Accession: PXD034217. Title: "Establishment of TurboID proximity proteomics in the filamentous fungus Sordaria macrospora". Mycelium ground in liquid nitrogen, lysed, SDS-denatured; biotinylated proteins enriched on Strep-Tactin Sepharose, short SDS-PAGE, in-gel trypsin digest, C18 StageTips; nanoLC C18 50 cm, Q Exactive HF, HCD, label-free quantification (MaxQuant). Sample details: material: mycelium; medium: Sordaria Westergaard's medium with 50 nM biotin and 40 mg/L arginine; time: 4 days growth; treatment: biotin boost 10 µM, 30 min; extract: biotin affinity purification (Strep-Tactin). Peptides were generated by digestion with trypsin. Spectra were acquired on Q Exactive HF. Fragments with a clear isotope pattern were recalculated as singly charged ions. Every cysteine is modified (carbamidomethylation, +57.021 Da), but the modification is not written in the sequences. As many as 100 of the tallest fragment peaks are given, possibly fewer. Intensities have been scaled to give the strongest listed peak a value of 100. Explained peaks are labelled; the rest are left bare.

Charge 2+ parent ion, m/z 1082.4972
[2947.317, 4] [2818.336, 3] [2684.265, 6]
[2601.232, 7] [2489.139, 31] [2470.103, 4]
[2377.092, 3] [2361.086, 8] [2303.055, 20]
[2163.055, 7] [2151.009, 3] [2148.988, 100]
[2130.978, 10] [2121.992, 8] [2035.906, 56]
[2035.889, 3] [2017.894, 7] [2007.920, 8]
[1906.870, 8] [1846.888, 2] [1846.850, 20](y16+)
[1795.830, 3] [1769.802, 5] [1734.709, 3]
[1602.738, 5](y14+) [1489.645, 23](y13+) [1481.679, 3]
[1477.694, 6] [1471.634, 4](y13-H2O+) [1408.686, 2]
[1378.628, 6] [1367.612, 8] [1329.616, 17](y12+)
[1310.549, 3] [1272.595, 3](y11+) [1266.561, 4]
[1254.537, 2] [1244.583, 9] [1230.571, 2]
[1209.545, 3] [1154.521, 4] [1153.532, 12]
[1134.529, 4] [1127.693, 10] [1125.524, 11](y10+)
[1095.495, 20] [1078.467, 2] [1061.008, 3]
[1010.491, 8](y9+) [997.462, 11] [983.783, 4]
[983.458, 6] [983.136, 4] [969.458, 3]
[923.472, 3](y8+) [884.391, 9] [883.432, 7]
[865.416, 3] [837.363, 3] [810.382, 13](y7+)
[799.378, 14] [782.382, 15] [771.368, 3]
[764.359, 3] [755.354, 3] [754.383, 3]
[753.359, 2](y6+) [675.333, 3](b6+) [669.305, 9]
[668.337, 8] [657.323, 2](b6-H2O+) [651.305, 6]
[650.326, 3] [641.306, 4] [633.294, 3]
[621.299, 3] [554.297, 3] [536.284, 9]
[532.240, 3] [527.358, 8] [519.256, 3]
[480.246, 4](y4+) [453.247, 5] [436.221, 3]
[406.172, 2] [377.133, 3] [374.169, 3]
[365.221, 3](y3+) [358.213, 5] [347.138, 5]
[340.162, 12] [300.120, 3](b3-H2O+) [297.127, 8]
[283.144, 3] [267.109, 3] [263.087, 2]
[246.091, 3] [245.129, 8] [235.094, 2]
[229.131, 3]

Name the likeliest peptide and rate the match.
TSEPFICGFDSIGCIDFAK [0.99]

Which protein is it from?
Proteasome component PUP3 (SMACR_04582, A0A8S9A1E6), residues 102 to 120.

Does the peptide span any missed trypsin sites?
Missed sites: 0.